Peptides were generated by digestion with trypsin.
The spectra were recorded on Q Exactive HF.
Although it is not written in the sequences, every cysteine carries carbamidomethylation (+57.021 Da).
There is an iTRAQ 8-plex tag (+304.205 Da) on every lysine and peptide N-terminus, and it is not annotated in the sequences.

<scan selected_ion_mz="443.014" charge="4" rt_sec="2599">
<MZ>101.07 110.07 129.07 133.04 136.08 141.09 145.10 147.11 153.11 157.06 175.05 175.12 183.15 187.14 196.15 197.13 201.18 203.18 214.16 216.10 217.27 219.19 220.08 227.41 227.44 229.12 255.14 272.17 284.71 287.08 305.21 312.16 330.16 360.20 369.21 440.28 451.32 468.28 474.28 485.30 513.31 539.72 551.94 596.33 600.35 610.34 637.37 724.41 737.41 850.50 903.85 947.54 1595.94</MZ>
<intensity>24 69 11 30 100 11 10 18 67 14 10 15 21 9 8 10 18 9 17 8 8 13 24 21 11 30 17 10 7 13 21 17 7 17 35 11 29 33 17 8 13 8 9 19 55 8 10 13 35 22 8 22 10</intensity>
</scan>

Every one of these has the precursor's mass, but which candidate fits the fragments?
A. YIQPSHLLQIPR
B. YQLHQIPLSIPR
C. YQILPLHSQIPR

The answer is C. Looking at matched b and y ions, we get 4 for A, 4 for B and 11 for C.

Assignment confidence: 99%
Identified fragments: 175.12 (y1+) | 272.17 (y2+) | 513.31 (y4+) | 600.35 (y5+) | 737.41 (y6+) | 369.21 (y6++) | 850.50 (y7+) | 947.54 (y8+) | 474.28 (y8++) | 468.28 (b1+) | 596.33 (b2+) | 255.14 (y2-NH3+) | 360.20 (y6-H2O++) | 440.28 (a1+) | 216.10 (internal-SQ) | 101.07 (Imm-Q) | 110.07 (Imm-H) | 136.08 (Imm-Y)